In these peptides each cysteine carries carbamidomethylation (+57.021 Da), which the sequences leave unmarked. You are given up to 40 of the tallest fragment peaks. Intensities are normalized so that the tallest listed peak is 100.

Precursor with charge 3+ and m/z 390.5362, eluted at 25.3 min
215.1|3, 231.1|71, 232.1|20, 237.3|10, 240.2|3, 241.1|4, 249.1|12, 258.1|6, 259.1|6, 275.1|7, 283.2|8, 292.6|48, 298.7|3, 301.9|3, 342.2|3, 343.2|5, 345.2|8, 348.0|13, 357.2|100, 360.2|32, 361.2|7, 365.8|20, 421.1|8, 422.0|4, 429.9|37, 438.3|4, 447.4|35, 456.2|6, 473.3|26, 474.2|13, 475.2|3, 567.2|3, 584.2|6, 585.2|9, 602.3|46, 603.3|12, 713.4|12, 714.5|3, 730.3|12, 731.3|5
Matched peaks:
360.2  y3 +GRK
473.3  y4 +I
237.3  y4^2+
602.3  y5 +E
301.9  y5^2+
730.3  y6 +Q
365.8  y6^2+
447.4  y7^2+ +Y
343.2  y3-NH3
585.2  y5-NH3
713.4  y6-NH3
249.1  a2
361.2  y3 isotope
603.3  y5 isotope
714.5  y6-NH3 isotope
731.3  y6 isotope
Candidates:
1. EFYQEIGRK: secure, 99%
Calculated monoisotopic mass: 1168.5877 Da | Explained intensity: 39% | Bonds covered: 5 of 8 | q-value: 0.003 | Measured neutral mass: 1168.587 Da | Order taken from the database: E1-F2, G7-K9

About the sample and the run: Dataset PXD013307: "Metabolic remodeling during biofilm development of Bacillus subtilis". Organism of origin: Bacillus subtilis subsp. subtilis NCIB 3610 = ATCC 6051 = DSM 10. Sample details: strain: NCIB 3610; material: pellicle biofilm cells; time: 32 h. Digest: trypsin. Method used for fragmentation: HCD. Fragments were measured at unit resolution, so match them within 0.5 m/z.